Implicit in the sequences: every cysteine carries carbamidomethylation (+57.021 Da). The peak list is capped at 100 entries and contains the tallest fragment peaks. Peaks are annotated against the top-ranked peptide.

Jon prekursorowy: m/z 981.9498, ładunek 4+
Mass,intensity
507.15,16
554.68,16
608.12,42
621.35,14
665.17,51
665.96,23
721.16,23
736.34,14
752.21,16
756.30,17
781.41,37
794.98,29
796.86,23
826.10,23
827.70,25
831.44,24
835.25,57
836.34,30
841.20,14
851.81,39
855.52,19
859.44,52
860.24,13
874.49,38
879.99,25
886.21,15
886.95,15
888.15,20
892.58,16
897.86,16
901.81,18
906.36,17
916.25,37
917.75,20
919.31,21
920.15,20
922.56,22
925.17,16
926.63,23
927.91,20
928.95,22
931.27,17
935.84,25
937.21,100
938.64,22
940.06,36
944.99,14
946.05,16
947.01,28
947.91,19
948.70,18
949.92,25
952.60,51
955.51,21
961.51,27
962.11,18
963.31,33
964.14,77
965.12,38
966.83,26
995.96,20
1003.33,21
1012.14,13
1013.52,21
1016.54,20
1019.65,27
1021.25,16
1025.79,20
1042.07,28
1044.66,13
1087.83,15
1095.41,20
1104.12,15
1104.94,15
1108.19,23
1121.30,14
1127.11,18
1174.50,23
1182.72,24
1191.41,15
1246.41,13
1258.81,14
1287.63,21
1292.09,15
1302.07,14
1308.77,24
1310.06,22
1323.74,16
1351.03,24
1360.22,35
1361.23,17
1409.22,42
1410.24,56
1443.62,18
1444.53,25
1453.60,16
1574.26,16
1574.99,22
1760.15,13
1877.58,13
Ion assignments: 608.12: y5, 665.17: y6, 835.25: y8, 1021.25: y9, 831.44: y16++, 1292.09: y24++, 1453.60: y27++, 962.11: b10, 794.98: b16++, 859.44: b17++, 1310.06: b26++, 1409.22: b28++, 1574.26: b31++, 1003.33: y9-H2O, 888.15: b9-NH3, 836.34: y8 isotope
Candidate: GKDGCQGDSGGPLLVFEPDGNYVQAGVVSWGIGCADSR
Conf.: 90%
Modifications: only the fixed ones
Chemical formula: C167H254N48O58S2
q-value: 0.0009
Measured neutral mass: 3923.770 Da

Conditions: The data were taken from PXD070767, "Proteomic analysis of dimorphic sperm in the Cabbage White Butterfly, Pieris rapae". Source species: Pieris rapae rapae. Sample conditions: health: wild-caught adult male. Proteins were cut into peptides with trypsin. Fragment spectra were generated by CID and measured on Orbitrap Fusion Lumos. Fragment m/z values are accurate only to about 0.5.